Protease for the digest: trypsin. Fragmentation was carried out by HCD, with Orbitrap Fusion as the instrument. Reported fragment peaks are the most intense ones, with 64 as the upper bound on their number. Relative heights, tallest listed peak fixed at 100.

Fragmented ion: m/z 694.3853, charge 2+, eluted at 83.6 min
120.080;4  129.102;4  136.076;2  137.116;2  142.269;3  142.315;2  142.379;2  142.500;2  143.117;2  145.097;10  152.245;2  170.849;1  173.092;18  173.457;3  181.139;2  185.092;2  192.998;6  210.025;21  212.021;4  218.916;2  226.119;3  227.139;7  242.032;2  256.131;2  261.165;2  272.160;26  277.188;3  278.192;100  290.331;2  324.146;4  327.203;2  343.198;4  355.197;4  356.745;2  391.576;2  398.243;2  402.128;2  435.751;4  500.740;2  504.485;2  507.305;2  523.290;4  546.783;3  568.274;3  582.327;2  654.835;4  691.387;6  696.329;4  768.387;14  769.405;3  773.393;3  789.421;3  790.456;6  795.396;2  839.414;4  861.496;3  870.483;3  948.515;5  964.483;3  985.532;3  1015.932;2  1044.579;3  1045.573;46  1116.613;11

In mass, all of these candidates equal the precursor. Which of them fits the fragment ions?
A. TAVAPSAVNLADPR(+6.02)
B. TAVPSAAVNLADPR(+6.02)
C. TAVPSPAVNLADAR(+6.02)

Best fit: A
b and y ions matched in the spectrum: 12 for A, 8 for B and 4 for C.

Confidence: secure, 99%
Identified fragments: 145.097 a2 | 173.092 b2 | 181.139 y1 | 185.092 internal PS | 256.131 internal APS | 261.165 y2-NH3 | 272.160 b3 | 278.192 y2 | 327.203 internal VNL | 343.198 b4 | 355.197 internal VAPS | 398.243 internal AVNL | 523.290 y10 2+ | 582.327 internal PSAVNL | 691.387 y6 | 790.456 y7 | 861.496 y8 | 948.515 y9 | 1045.573 y10 | 1116.613 y11